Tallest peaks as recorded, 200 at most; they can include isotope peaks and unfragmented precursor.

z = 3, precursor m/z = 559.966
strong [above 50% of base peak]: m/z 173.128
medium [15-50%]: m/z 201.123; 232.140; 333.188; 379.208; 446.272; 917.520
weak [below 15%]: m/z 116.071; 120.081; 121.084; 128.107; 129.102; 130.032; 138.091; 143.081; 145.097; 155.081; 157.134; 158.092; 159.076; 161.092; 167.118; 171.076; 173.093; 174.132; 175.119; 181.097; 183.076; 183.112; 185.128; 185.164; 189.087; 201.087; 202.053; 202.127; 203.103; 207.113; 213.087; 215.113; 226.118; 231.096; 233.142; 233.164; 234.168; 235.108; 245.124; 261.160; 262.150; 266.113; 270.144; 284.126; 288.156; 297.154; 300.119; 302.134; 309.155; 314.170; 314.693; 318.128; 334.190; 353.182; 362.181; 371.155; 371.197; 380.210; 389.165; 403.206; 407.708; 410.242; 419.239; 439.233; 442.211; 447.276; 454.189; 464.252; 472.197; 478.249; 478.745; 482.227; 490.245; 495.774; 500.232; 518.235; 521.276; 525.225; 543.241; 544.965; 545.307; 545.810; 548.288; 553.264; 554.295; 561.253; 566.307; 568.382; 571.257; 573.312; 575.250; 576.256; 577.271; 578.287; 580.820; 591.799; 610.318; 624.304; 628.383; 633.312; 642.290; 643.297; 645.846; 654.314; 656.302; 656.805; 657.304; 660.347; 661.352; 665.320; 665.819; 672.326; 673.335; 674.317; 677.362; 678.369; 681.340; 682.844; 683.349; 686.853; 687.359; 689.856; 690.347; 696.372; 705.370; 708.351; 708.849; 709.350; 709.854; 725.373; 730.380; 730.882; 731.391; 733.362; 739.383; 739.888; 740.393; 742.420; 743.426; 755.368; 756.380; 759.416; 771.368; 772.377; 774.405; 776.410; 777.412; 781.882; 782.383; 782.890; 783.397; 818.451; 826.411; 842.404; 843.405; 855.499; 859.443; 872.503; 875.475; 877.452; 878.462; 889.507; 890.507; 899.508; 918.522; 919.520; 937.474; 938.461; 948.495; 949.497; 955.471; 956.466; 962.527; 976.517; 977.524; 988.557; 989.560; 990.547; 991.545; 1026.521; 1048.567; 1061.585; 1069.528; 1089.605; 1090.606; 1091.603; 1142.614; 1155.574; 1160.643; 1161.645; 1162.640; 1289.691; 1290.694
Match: SLSTEATAKIVSE[Dehydrated]FGR [0.85] or SLSTEATAKIVS[Dehydrated]EFGR [0.05]
Positional isomers that this scan does not fully resolve.
PTMs: dehydration on E13 | Monoisotopic mass: 1676.8733 Da | Backbone bonds with an ion: 12 of 15 | Measured neutral mass: 1676.876 Da | Residues whose order the peaks leave open: S1-L2, K9-V11
Annotation (best match): 173.128 [a_2]; 379.208 [y_3]; 201.123 [b_2]; 232.140 [y_2]; 917.520 [y_8]; 120.081 [imm(F)]; 988.557 [y_9]; 918.522 [y_8 isotope]; 175.119 [y_1]; 1089.605 [y_10]; 174.132 [a_2 isotope]; 171.076 [internal ST-H2O]; 300.119 [internal STE-H2O]; 380.210 [y_3 isotope]; 989.560 [y_9 isotope]; 1090.606 [y_10 isotope]; 1160.643 [y_11]; 189.087 [internal ST]; 1161.645 [y_11 isotope]; 201.087 [internal EA]; 173.093 [internal AT]; 231.096 [internal TE]; 739.383 [y_14++]; 318.128 [internal STE]; 739.888 [y_14++ isotope]; 288.156 [b_3]; 161.092 [internal ST-CO]; 490.245 [y_4]; 730.882 [y_14-H2O++ isotope]; 389.165 [internal STEA]; 730.380 [y_14-H2O++]; 270.144 [b_3-H2O]; 202.127 [b_2 isotope]; 302.134 [internal TEA]; 284.126 [internal TEA-H2O]; 545.307 [y_10++]; 203.103 [internal TE-CO]; 155.081 [internal AT-H2O]; 145.097 [internal AT-CO]; 158.092 [y_1-NH3]; 577.271 [y_5]; 1289.691 [y_12]; 1290.694 [y_12 isotope]; 500.232 [b_5-H2O]; 672.326 [b_7-H2O]; 233.142 [y_2 isotope]; 919.520 [y_8 2nd isotope]; 554.295 [p-NH3+++]; 183.076 [internal EA-H2O]; 1091.603 [y_10 2nd isotope]; 673.335 [b_7-H2O isotope]; 215.113 [y_2-NH3]; 899.508 [y_8-H2O]; 213.087 [internal TE-H2O]; 740.393 [y_14++ 2nd isotope]; 580.820 [y_11++]; 464.252 [y_13+++]; 121.084 [imm(F) isotope]; 545.810 [y_10++ isotope]; 183.112 [b_2-H2O]; 362.181 [y_3-NH3]; 1162.640 [y_11 2nd isotope]; 687.359 [y_13-NH3++]

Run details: Sample conditions: method: data-dependent acquisition. enzyme=trypsin. Frag. method: HCD.